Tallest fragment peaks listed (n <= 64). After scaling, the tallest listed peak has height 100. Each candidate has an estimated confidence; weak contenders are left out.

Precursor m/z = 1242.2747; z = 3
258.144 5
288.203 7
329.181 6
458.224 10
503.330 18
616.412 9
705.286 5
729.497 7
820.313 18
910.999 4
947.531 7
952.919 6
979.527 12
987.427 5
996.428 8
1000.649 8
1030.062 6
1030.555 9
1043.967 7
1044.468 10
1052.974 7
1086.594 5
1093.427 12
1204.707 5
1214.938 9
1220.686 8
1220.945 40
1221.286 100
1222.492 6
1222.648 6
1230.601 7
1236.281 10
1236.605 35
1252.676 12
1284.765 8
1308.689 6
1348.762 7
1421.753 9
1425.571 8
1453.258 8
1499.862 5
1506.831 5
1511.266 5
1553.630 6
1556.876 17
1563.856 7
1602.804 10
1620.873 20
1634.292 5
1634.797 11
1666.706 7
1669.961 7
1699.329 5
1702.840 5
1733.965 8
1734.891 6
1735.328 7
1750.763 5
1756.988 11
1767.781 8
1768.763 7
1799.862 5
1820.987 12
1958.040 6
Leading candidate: KEAESC[+57.0215]DC[+57.0215]LQGFQLTHSLGGGTGSGM[+15.9949]GTLLISKIR (prob. 0.80); else KEAESC[+57.0215]DC[+57.0215]LQGFQLTHSLGGGTGSGM[+15.9949]GTLLLSKIR (prob. 0.20)
The sequence fits with Ile and with Leu.
Measured neutral mass: 3723.802 Da
What each peak is for the first candidate:
ion	m/z
parent-CH4SO 3+ 13C	1221.286
parent-CH4SO 3+	1220.945
parent-NH3 3+	1236.605
y17	1620.873
y4	503.330
b7	820.313
y17-CH4SO	1556.876
y20 2+	979.527
y19	1820.987
b9	1093.427
y25 2+	1252.676
y19-CH4SO	1756.988
y31 2+ 13C	1634.797
b18-NH3 2+	1044.468
b4	458.224
parent-H2O 3+	1236.281
y5	616.412
b15	1767.781
y18	1733.965
b17 2+	996.428
y9	1000.649
y28 2+	1453.258
y13-CH4SO	1284.765
b12	1425.571
b18 2+	1052.974
y6	729.497
y13	1348.762
y18-CH4SO	1669.961
y20-CH4SO 2+	947.531
y2	288.203
b14	1666.706
b18-H2O 2+	1043.967
y16	1563.856
b3	329.181
y20	1958.040
b16 2+	952.919
b13	1553.630
y11	1204.707
b17-H2O 2+	987.427
y15	1506.831
y22 2+	1086.594
b6	705.286
y31 2+	1634.292
y16-CH4SO	1499.862
b2	258.144
y19 2+	910.999

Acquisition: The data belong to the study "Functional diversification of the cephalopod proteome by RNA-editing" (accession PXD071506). Organisms in this study: Homo sapiens and Doryteuthis pealeii. Protease used: trypsin. Recorded with HCD fragmentation (instrument: Orbitrap Exploris 480).